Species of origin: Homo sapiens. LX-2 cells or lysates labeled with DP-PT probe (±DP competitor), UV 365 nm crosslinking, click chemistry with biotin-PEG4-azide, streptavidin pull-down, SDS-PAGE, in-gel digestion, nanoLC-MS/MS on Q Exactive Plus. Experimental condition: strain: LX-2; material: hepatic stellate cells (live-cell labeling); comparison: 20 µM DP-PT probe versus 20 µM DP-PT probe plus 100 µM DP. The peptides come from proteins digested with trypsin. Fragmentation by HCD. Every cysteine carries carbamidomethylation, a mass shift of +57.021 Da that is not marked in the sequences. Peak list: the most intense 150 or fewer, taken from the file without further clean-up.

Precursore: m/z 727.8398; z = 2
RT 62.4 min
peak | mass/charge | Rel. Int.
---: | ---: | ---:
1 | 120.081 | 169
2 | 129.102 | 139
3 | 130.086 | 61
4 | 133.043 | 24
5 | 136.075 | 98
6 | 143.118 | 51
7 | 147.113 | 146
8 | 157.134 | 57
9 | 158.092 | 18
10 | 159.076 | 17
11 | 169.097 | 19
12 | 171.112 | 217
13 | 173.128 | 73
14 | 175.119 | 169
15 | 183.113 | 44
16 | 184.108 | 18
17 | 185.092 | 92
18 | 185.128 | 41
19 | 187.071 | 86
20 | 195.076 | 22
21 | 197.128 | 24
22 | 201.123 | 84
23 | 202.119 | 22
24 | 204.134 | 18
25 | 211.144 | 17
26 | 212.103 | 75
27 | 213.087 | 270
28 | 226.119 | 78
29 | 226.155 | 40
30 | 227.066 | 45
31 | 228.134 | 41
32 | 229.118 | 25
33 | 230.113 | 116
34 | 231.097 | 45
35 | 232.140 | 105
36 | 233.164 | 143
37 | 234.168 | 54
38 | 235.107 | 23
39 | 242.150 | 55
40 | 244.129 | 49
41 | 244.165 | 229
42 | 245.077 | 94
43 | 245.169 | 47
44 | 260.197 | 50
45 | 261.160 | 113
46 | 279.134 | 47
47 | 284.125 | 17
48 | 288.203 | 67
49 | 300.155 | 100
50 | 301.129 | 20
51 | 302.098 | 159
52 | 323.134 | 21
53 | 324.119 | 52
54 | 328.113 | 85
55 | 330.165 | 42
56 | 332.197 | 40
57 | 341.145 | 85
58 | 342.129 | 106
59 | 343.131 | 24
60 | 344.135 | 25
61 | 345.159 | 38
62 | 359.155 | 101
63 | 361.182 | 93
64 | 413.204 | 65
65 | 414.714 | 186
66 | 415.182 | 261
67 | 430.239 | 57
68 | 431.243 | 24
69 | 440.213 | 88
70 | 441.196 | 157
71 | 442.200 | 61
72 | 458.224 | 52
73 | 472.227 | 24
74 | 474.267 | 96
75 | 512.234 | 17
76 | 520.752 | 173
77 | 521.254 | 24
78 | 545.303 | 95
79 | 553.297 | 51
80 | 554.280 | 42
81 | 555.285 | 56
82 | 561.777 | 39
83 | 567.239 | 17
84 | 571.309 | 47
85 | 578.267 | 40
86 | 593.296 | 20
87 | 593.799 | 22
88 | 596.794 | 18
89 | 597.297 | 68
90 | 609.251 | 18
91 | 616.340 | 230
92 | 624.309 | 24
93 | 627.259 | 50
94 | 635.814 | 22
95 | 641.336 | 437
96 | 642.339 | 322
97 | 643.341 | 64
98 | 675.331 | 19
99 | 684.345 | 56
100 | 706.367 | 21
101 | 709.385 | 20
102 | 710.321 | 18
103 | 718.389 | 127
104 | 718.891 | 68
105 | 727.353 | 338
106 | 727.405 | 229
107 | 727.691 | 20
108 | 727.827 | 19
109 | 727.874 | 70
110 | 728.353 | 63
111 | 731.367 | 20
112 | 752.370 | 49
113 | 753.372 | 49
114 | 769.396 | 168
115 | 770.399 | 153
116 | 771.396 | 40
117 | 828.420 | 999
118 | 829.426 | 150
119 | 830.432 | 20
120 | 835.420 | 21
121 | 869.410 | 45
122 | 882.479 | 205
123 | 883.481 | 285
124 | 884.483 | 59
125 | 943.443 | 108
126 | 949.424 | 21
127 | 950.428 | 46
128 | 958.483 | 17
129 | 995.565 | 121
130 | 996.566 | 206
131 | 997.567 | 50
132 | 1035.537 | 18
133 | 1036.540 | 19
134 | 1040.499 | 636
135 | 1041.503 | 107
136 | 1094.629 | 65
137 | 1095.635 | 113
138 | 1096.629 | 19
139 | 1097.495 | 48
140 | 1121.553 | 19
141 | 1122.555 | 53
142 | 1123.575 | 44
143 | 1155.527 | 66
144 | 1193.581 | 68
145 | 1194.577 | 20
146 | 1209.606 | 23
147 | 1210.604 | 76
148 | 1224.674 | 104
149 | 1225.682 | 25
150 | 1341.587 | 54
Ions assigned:
175.119 y1+
232.140 y2+
361.182 y3+
474.267 y4+
545.303 y5+
616.340 y6+
731.367 y7+
828.420 y8+
414.714 y8++
943.443 y9+
472.227 y9++
1040.499 y10+
520.752 y10++
1155.527 y11+
578.267 y11++
1341.587 y13+
171.112 b2+
300.155 b3+
415.182 b4+
512.234 b5+
627.259 b6+
158.092 y1-NH3+
609.251 b6-H2O+
143.118 a2+
284.125 int(PDA)
302.098 int(GED)
324.119 int(EDP-H2O)
328.113 int(DPD)
342.129 int(EDP)
567.239 int(PDPDAA)
343.131 int(EDP) iso1
521.254 y10++ iso1
829.426 y8+ iso1
830.432 y8+ iso2
1041.503 y10+ iso1
Call: LGEDPDPDAAIEGR
Match confidence: confident
Modifications: none
Molecular formula: C60H95N17O25
Precursor error: -2.4 ppm
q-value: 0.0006
Protein: Prothrombin (F2, P00735)
Protein's organism: Bos taurus
Order taken from the database: none